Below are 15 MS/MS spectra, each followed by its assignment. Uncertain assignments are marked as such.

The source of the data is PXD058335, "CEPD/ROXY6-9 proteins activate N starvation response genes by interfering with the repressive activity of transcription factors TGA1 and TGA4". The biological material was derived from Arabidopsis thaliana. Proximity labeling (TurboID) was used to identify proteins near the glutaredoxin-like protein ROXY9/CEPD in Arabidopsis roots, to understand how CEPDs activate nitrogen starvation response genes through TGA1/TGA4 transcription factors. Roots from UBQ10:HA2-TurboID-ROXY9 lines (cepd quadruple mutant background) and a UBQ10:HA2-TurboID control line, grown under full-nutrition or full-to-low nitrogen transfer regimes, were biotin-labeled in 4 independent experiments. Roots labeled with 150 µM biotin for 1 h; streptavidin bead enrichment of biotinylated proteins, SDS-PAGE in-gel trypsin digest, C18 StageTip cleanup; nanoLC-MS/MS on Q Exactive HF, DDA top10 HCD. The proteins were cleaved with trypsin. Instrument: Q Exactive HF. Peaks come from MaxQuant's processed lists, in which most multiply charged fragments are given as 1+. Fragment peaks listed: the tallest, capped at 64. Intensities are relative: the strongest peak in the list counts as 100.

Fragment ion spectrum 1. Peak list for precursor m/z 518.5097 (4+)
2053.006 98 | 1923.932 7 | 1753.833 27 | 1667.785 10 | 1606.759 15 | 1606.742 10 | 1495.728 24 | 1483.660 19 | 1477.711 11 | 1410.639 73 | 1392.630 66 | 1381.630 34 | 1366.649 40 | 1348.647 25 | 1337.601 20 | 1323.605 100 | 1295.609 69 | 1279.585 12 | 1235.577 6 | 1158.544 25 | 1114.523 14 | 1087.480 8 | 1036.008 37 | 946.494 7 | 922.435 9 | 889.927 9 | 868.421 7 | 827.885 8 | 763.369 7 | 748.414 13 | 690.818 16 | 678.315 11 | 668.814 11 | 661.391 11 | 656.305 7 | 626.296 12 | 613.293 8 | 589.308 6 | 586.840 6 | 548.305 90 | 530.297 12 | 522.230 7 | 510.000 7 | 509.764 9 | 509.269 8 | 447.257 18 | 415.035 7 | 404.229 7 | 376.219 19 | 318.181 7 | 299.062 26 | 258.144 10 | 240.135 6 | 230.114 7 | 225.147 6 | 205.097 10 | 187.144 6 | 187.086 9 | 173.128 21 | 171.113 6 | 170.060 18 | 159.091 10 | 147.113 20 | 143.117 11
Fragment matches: -
Putative IDs: not identified

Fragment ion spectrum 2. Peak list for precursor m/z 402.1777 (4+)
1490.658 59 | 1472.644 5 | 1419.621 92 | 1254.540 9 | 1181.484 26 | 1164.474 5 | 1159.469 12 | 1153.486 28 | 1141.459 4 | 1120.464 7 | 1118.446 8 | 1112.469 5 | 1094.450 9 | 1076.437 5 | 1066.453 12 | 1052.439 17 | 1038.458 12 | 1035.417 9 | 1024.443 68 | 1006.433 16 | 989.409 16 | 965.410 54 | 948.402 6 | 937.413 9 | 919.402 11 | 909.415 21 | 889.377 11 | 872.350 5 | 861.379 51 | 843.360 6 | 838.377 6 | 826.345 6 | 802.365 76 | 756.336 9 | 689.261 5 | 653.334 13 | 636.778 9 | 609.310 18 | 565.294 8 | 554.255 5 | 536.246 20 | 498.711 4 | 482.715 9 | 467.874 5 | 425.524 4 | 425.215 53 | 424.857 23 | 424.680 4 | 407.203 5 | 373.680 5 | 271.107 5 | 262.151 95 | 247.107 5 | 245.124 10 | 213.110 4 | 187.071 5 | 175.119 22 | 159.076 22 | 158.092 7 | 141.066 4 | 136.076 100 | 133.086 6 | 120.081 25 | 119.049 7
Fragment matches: -
Putative IDs: not identified

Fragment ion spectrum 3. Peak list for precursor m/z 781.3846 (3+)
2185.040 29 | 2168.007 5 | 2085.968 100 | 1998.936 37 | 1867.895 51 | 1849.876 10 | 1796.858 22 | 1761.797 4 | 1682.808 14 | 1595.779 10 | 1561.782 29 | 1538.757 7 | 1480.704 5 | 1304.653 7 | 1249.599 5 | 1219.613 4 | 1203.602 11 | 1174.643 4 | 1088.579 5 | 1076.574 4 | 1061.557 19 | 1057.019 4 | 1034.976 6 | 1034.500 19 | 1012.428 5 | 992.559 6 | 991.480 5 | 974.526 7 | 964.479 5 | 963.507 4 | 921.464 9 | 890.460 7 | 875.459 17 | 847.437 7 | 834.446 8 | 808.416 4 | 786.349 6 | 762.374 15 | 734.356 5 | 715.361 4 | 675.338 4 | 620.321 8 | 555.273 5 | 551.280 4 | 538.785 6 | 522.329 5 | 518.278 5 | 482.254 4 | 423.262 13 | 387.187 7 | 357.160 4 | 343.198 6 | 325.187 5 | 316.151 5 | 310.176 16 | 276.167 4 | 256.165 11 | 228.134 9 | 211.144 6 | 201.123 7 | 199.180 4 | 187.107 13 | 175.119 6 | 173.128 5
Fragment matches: -
Putative IDs: unidentified

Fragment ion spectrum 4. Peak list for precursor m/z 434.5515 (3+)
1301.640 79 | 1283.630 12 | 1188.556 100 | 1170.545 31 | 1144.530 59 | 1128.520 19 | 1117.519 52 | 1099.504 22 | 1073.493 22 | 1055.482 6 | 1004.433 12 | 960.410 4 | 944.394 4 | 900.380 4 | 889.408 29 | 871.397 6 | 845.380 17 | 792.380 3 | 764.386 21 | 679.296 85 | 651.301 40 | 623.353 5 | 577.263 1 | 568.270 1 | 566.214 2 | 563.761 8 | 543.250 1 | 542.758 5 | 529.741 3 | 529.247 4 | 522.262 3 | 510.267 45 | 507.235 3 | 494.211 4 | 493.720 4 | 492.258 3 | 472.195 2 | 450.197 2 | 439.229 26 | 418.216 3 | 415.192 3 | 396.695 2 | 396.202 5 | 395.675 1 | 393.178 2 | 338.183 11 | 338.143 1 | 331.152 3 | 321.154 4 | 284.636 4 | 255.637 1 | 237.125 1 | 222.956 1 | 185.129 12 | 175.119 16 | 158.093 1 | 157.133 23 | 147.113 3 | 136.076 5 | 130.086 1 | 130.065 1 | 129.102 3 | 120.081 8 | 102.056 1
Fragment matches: imm(Y) (136.076) | a2 (157.133) | y1-NH3 (158.093) | y1 (175.119) | b2 (185.129) | y4++ (255.637) | y2-NH3 (321.154) | y2 (338.183) | y6++ (395.675) | y3 (439.229) | y4-H2O (492.258) | y8-H2O++ (493.720) | y8-NH3++ (494.211) | y4 (510.267) | y5 (623.353) | a6 (651.301) | b6 (679.296) | a7 (764.386) | b7 (792.380) | y7-H2O (871.397) | y7 (889.408) | y8 (1004.433) | y9-H2O (1099.504) | y9 (1117.519) | y10-H2O (1170.545) | y10 (1188.556) | precursor (1301.640)
Putative IDs:
#1 LALDVEIATYR plus a calcium ion in place of two protons (+37.947 Da), site not determined - 90%

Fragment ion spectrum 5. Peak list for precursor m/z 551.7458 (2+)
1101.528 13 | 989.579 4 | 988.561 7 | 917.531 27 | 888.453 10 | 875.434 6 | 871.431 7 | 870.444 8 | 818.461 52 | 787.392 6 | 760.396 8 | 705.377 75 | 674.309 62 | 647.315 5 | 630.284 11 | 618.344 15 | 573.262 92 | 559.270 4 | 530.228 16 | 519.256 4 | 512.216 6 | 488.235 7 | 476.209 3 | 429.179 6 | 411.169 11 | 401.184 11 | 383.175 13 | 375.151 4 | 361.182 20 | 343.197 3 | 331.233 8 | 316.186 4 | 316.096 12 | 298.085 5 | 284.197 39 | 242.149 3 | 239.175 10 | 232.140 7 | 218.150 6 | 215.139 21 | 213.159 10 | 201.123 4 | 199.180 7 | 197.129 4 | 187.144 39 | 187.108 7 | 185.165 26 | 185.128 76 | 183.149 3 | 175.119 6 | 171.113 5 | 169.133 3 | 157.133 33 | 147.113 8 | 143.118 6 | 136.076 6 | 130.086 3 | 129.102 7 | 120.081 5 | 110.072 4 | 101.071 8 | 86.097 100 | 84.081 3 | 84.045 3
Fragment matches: imm(E-H2O) (84.045) | imm(L/I) (86.097) | y1 (175.119) | y2 (232.140) | b3-H2O (298.085) | b3 (316.096) | int(TIT) (316.186) | y3 (361.182) | a4 (401.184) | b4-H2O (411.169) | b4 (429.179) | y4 (476.209) | b5-H2O (512.216) | b5 (530.228) | y5 (573.262) | y6 (674.309) | y7 (787.392)
Putative IDs:
#1 C(+39.99)ATITPDEGR - 75%

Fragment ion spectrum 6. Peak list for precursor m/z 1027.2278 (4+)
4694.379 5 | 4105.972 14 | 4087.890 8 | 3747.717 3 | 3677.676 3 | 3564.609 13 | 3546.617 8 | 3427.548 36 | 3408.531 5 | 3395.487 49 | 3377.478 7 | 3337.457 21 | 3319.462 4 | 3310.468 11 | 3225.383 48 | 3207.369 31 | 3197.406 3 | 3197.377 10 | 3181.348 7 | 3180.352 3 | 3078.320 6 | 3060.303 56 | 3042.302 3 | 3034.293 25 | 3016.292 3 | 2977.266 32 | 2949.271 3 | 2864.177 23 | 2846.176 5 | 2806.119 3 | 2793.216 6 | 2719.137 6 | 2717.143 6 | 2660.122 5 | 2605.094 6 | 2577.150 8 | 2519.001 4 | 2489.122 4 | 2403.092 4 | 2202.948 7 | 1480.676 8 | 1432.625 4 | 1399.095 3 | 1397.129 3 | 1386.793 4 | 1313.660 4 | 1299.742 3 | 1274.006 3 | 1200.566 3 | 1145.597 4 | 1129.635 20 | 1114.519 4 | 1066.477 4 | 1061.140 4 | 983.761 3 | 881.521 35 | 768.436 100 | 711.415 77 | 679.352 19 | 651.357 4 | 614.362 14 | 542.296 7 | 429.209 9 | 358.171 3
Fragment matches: b4 (358.171) | b5 (429.209) | b6 (542.296) | y6 (614.362) | a7 (651.357) | b7 (679.352) | y7 (711.415) | y8 (768.436) | y9 (881.521) | y11 (1129.635) | y13 (1299.742) | b13 (1313.660) | y26++ (1397.129) | y22 (2403.092) | y24 (2577.150) | b24 (2605.094) | y26 (2793.216) | b27-H2O (2846.176) | b27 (2864.177) | a28 (2949.271) | b28 (2977.266) | b29-H2O (3060.303) | b29 (3078.320) | a30 (3197.377) | b30-H2O (3207.369) | b30 (3225.383) | b32-H2O (3377.478) | b32 (3395.487) | y32 (3427.548) | y33-H2O (3546.617) | y33 (3564.609) | y34 (3677.676)
Putative IDs:
#1 TGAQAIHPGYGFLSESSDFAQLC(+57.02)EDSGLTFIGPPASAIR, carrying a calcium ion in place of two protons (+37.947 Da) at an undetermined site - 90%

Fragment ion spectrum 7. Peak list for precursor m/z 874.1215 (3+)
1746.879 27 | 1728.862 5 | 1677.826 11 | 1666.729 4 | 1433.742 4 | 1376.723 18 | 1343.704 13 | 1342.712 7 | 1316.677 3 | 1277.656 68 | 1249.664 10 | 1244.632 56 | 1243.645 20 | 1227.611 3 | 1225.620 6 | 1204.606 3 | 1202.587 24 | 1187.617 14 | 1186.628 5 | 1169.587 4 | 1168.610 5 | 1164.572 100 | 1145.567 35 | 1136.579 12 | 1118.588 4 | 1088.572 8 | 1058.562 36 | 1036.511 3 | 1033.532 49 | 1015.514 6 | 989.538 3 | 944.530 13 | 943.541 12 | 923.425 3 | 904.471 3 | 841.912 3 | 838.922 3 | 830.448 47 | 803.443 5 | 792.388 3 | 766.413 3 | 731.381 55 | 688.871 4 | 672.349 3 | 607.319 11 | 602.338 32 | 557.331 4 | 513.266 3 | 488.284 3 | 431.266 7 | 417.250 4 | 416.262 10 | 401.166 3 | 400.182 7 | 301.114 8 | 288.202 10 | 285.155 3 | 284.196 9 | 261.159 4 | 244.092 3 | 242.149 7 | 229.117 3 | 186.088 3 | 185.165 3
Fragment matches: int(VE) (229.117) | b2 (242.149) | y2 (288.202) | int(VGQ(+0.98)D) (401.166) | y3 (416.262) | y4 (602.338) | b5 (607.319) | y11++ (672.349) | b12++ (688.871) | y5 (731.381) | b7 (803.443) | y6 (830.448) | b8 (904.471) | y7 (943.541) | b9-H2O (1015.514) | b9 (1033.532) | y8 (1058.562) | a10 (1136.579) | b10 (1164.572) | y9-H2O (1169.587) | y9 (1187.617) | y10-NH3 (1227.611) | y10 (1244.632) | a11 (1249.664) | b11 (1277.656) | y11 (1343.704) | b12 (1376.723) | b13 (1433.742) | b15 (1677.826)
Putative IDs:
#1 LQVEHPVTEMIVGQ(+0.98)DLVEWQIR - 50%
#2 LQVEHPVTEMIVGQDLVEWQIR with an M+1 precursor - 45%

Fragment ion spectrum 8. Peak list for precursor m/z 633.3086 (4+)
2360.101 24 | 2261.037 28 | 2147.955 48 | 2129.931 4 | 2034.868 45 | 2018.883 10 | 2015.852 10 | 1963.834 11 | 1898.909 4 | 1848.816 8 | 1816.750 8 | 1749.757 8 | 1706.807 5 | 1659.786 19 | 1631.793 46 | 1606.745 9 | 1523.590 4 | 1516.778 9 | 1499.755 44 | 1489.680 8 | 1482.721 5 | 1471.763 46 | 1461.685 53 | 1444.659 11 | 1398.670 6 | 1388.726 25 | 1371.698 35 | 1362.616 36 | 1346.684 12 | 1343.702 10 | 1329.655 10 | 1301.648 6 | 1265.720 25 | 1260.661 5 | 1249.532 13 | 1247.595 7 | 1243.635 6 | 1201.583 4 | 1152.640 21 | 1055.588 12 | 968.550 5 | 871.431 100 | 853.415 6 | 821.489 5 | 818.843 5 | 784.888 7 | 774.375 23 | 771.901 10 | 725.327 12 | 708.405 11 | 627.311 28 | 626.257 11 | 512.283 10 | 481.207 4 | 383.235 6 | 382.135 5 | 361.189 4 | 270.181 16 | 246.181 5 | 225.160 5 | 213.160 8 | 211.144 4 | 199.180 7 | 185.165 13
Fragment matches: -
Putative IDs: no confident match

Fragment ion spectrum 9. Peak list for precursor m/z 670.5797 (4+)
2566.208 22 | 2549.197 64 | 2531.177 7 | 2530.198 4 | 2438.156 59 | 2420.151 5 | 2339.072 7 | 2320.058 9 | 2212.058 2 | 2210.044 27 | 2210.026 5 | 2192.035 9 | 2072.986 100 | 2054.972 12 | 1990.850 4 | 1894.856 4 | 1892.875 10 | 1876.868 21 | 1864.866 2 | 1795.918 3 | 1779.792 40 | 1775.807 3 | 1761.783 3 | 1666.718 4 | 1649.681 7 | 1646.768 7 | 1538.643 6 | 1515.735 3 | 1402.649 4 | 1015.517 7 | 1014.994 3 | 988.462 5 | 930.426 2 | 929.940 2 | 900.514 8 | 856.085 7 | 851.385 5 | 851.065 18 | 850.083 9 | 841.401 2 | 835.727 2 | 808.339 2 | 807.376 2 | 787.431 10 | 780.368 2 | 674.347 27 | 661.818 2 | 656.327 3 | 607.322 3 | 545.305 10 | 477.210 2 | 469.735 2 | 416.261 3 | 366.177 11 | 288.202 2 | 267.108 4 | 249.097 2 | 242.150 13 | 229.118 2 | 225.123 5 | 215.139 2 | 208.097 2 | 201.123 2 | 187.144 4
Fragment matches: int(VT) (201.123) | b2-NH3 (225.123) | int(VE) (229.118) | b2 (242.150) | int(EH-H2O) (249.097) | int(EH) (267.108) | y2 (288.202) | int(VEH) (366.177) | y3 (416.261) | y4 (545.305) | b5 (607.322) | y5 (674.347) | y19+++ (780.368) | y6 (787.431) | y7 (900.514) | y15-H2O++ (929.940) | y15-NH3++ (930.426) | y16++ (988.462) | b9-H2O (1015.517) | y11 (1402.649) | y12 (1515.735) | y13 (1646.768) | b15-H2O (1761.783) | y14 (1775.807) | b15 (1779.792) | y15 (1876.868) | b16 (1892.875) | y17-H2O (2054.972) | y17 (2072.986) | y18-H2O (2192.035) | y18 (2210.044) | y19 (2339.072) | y20-H2O (2420.151) | y20 (2438.156) | y21-NH3 (2549.197) | y21 (2566.208)
Putative IDs:
#1 IQVEHPVTEMIYSVDLIEEQIR and a calcium ion in place of two protons (+37.947 Da), position not fixed by the fragments - 90%

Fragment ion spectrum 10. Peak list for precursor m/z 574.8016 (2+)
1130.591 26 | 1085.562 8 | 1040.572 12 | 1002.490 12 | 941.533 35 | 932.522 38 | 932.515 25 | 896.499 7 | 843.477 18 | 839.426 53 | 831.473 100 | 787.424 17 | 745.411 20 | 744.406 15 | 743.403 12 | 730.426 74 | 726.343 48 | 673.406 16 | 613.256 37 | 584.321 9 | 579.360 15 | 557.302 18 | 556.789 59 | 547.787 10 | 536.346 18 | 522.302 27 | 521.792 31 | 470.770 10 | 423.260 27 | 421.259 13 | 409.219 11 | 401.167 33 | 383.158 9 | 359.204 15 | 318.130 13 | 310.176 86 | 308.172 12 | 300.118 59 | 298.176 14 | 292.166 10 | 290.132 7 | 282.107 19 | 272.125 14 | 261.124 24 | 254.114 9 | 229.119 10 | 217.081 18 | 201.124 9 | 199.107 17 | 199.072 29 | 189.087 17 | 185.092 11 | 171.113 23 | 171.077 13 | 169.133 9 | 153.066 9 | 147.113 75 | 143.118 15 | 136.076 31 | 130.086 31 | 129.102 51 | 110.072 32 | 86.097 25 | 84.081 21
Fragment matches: imm(K-NH3) (84.081) | imm(L/I) (86.097) | imm(H) (110.072) | y1-H2O (129.102) | y1-NH3 (130.086) | imm(Y) (136.076) | y1 (147.113) | a2 (189.087) | b2-H2O (199.072) | b2 (217.081) | a3 (290.132) | y2-H2O (292.166) | b3-H2O (300.118) | int(GHL) (308.172) | y2 (310.176) | b3 (318.130) | b4-H2O (401.167) | int(TGHL) (409.219) | int(GHLI) (421.259) | y3 (423.260) | y4 (536.346) | b6 (613.256) | y5 (673.406) | b7 (726.343) | y6 (730.426) | y7 (831.473) | b8 (839.426) | y8 (932.522) | b9 (1002.490)
Putative IDs:
#1 (+27.99)-STTTGHLIYK - 80%
#2 S(+27.99)TTTGHLIYK - 5%

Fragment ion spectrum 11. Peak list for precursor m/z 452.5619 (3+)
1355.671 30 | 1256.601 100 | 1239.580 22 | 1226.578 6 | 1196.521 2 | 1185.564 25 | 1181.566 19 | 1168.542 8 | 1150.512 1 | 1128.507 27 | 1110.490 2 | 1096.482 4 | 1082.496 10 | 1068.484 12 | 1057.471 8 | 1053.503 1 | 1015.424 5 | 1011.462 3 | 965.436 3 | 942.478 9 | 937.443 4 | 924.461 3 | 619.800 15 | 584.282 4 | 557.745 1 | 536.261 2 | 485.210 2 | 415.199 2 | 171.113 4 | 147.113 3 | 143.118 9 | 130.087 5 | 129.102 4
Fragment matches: -
Putative IDs: none found

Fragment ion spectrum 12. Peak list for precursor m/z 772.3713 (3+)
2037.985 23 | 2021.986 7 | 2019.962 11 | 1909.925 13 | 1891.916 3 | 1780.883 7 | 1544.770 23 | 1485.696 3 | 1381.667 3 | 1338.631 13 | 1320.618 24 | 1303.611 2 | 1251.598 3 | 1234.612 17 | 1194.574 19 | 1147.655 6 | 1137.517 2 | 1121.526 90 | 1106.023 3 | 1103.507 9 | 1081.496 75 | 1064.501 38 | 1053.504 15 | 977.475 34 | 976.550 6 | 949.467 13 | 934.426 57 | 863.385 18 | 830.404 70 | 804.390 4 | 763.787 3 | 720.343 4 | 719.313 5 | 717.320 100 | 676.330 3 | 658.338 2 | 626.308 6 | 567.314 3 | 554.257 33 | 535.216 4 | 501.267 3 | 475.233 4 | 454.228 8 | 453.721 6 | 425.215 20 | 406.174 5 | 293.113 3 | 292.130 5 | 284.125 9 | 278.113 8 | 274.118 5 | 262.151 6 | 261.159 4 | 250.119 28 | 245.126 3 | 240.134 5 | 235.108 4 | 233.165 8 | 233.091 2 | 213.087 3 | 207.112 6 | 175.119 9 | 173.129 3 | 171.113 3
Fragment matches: int(LG) (171.113) | y1 (175.119) | int(SF-CO) (207.112) | int(FL-CO) (233.165) | int(SF) (235.108) | y2-NH3 (245.126) | a2 (250.119) | int(FL) (261.159) | y2 (262.151) | b2 (278.113) | int(YQ) (292.130) | int(YE) (293.113) | b3 (406.174) | y3 (425.215) | b4 (535.216) | y4 (554.257) | b11++ (626.308) | y5 (717.320) | y6 (830.404) | b7 (863.385) | b8 (934.426) | y7 (977.475) | a9 (1053.504) | y8 (1064.501) | b9 (1081.496) | y9-H2O (1103.507) | y9 (1121.526) | b10 (1194.574) | y10 (1234.612) | b11 (1251.598) | b12-H2O (1320.618) | b12 (1338.631) | y11 (1381.667) | b13 (1485.696) | y15 (1780.883) | y16-H2O (1891.916) | y16 (1909.925) | y17-H2O (2019.962) | y17 (2037.985)
Putative IDs:
#1 NYQEAK(+14.02)DAFLGSFLYEYSR - 45%
#2 NYQEAKD(+14.02)AFLGSFLYEYSR - 40%

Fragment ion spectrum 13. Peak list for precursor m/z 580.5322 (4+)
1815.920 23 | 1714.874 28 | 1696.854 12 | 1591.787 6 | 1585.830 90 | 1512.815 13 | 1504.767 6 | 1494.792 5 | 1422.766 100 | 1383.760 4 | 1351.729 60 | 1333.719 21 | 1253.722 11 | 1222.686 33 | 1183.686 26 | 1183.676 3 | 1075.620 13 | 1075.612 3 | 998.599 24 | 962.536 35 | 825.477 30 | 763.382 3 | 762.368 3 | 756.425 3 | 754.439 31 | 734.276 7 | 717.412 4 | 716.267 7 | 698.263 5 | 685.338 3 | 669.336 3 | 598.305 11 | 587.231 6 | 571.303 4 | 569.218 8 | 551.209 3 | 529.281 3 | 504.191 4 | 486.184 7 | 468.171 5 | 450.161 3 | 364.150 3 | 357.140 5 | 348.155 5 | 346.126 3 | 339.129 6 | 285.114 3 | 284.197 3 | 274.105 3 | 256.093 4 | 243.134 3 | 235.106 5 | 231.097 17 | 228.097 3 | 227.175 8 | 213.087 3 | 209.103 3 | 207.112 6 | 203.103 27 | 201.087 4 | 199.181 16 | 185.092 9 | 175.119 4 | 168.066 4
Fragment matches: y1 (175.119) | int(AE) (201.087) | a2 (203.103) | int(YA-CO) (207.112) | int(HA) (209.103) | b2-H2O (213.087) | b2 (231.097) | int(YA) (235.106) | int(DGT-H2O) (256.093) | int(DGT) (274.105) | b3 (346.126) | int(AEF) (348.155) | int(EYA) (364.150) | b5-H2O (486.184) | b5 (504.191) | b6-H2O (587.231) | b7-H2O (716.267) | b7 (734.276) | y4 (754.439) | y5 (825.477) | y6 (962.536) | y7 (1075.620) | y8 (1222.686) | y9-H2O (1333.719) | y9 (1351.729) | y10 (1422.766) | y11 (1585.830) | y12-H2O (1696.854) | y12 (1714.874) | y13 (1815.920)
Putative IDs:
#1 TEDGTTEYAEFLHAPKK(+226.08)R - 65%
#2 TEDGTTEYAEFLHAPK(+226.08)KR - 25%

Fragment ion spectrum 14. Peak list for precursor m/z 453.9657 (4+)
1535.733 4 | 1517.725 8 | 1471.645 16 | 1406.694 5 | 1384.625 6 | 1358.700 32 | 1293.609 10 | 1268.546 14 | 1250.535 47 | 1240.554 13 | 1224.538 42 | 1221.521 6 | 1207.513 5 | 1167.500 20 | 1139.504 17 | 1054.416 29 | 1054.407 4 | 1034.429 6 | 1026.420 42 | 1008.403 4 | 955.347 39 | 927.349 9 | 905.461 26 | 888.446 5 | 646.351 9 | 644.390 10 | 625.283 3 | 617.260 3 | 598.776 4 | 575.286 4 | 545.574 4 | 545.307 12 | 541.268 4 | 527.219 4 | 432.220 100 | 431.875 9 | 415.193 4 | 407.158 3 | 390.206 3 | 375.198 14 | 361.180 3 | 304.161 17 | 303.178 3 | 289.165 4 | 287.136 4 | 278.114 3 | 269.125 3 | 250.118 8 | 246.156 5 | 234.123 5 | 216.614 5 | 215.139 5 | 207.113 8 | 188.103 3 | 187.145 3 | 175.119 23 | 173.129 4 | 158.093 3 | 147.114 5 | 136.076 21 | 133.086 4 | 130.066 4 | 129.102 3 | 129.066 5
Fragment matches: int(GA) (129.066) | imm(Y) (136.076) | y1-NH3 (158.093) | y1 (175.119) | int(IT-CO) (187.145) | y3++ (188.103) | int(IT) (215.139) | y4++ (216.614) | a2 (250.118) | b2 (278.114) | y2-NH3 (287.136) | y2 (304.161) | y3 (375.198) | b3 (407.158) | y4-NH3 (415.193) | y4 (432.220) | y5 (545.307) | y6 (646.351) | a8 (927.349) | b8 (955.347) | a9 (1026.420) | b9 (1054.416) | a10 (1139.504) | b10 (1167.500) | a11 (1240.554) | b11-H2O (1250.535) | b11 (1268.546) | y12 (1293.609) | y13 (1406.694) | y14-H2O (1517.725) | y14 (1535.733)
Putative IDs:
#1 NYELPDGQVITIGAER with a calcium ion in place of two protons (+37.947 Da); the site is not settled - 90%

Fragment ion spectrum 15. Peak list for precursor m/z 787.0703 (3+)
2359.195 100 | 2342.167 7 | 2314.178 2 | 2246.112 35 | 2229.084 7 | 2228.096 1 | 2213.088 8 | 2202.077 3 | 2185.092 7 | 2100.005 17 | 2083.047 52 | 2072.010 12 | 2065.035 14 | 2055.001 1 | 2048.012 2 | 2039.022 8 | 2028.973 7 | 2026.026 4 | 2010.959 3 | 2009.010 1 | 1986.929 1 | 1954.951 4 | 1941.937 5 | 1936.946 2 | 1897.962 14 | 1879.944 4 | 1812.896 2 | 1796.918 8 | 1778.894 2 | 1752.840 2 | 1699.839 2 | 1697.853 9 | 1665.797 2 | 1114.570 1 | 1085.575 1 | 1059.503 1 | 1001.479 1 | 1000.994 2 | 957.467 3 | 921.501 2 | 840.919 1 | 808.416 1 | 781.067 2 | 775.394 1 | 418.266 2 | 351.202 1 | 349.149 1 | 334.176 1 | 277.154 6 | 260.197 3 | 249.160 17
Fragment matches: -
Putative IDs: not identified